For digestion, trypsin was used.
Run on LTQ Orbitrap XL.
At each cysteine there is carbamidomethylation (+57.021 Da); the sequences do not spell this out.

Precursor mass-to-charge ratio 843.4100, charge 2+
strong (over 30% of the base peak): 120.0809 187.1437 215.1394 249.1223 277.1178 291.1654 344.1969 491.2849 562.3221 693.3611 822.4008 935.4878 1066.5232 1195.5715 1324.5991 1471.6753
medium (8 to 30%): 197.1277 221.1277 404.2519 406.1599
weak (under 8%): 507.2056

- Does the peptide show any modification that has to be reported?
  Negative.

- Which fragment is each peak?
  291.1654 y3 +GSK | 404.2519 y4 +L | 491.2849 y5 +S | 562.3221 y6 +A | 693.3611 y7 +M | 822.4008 y8 +E | 935.4878 y9 +L | 1066.5232 y10 +M | 1195.5715 y11 +E | 1324.5991 y12 +E | 1471.6753 y13 +F | 215.1394 b2 +IT | 197.1277 b2-H2O | 344.1969 b3-H2O | 187.1437 a2 | 221.1277 TF-CO internal | 249.1223 TF internal | 277.1178 FE internal | 406.1599 FEE internal | 507.2056 TFEE internal | 120.0809 F immonium

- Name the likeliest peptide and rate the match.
  1. ITFEEMLEMASLGSK | 0.99

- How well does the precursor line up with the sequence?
  Since the calculated m/z is 843.4099, the error works out to +0.1 ppm.

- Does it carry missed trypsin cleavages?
  None.

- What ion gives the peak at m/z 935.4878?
  m/z 935.4878 is assigned as y9, that is, the last 9 residues (LEMASLGSK), charge 1+.